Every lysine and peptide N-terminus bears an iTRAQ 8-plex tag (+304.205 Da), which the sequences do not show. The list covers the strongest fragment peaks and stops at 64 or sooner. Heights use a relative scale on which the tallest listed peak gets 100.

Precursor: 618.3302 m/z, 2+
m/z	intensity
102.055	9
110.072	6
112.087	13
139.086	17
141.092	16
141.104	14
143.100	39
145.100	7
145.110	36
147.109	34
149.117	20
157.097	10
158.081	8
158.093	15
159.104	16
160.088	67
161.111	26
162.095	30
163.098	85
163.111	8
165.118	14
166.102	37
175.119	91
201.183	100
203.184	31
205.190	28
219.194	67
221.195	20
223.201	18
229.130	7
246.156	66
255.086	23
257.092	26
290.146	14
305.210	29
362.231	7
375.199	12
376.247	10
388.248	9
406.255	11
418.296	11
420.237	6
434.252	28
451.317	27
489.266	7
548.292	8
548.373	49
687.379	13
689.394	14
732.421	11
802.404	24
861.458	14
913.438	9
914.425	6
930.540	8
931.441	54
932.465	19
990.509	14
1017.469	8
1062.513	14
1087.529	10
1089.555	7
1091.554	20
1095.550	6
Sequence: ENALEEAR
Chance of being right: 0.99
Modifications: only the fixed ones; Monoisotopic mass: 1234.6460 Da; Error: -0.2 ppm; Share of listed intensity explained: 24%; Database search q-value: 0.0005; Observed mass: 1234.646 Da; Order taken from the database: A3-L4
Fragment ions:
y1 175.119
y2 246.156
y3 375.199
y7 802.404
b1 434.252
b2 548.292
b4 732.421
b5 861.458
b6 990.509
y1-NH3 158.093
y2-NH3 229.130
a1 406.255
immonium E 102.055
immonium R-NH3 112.087
tag ion 305.210

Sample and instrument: In terms of species, the sample is from Acanthochromis polyacanthus. The sample was digested using trypsin. Data acquired on Q Exactive HF.